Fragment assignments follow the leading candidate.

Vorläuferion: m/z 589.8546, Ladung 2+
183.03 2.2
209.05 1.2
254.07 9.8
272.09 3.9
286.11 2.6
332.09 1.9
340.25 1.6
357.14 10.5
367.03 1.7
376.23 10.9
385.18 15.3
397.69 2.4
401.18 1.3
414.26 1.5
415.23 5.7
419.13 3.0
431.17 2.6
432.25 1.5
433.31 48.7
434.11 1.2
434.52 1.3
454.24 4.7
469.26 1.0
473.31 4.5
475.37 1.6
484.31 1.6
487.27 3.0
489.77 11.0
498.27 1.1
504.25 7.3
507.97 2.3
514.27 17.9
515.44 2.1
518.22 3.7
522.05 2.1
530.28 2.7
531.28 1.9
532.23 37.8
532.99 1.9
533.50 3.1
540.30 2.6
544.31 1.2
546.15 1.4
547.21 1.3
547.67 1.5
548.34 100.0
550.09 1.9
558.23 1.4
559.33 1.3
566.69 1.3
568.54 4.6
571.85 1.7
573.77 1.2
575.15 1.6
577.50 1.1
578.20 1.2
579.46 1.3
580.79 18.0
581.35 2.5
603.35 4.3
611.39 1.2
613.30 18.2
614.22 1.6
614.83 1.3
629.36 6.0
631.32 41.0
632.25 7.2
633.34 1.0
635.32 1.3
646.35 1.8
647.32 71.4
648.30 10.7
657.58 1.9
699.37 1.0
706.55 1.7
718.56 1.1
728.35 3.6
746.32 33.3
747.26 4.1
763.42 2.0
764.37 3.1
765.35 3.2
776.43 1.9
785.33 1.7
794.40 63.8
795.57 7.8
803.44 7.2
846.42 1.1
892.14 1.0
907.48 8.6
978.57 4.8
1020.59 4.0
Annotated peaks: y1 376.23, y2 433.31, y3 548.34, y4 647.32, y5 794.40, y5 2+ 397.69, y6 907.48, y6 2+ 454.24, y7 978.57, y7 2+ 489.77, y8 2+ 540.30, b3 272.09, b4 385.18, b5 532.23, b6 631.32, b7 746.32, b8 803.44, y2-H2O 415.23, y3-H2O 530.28, y4-H2O 629.36, b2-H2O 183.03, b3-H2O 254.07, b5-H2O 514.27, b6-H2O 613.30, b7-H2O 728.35, a4 357.14, a5 504.25, a6 603.35, precursor-H2O 2+ 580.79, y2 isotope 434.11, b5-H2O isotope 515.44, b6-H2O isotope 614.22, b6 isotope 632.25, y4 isotope 648.30, b7 isotope 747.26, y5 isotope 795.57
Best match: VTALFVDGK[TMT6plex], probability 0.99
Mods: a TMT 6/10/11-plex tag on K9
Monoisotopic mass: 1177.6910 Da
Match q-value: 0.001
Observed mass: 1177.695 Da
Order not fixed by the main ion series: none

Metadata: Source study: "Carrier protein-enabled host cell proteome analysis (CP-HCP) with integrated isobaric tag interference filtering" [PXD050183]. Sample from Escherichia coli. The sample: strain: DH5-alpha; material: cell lysate digest; medium: LB broth. Digest: trypsin. Fragmentation by CID; spectra measured on Orbitrap Fusion. Fragment masses are of low resolution, good to about 0.5 m/z.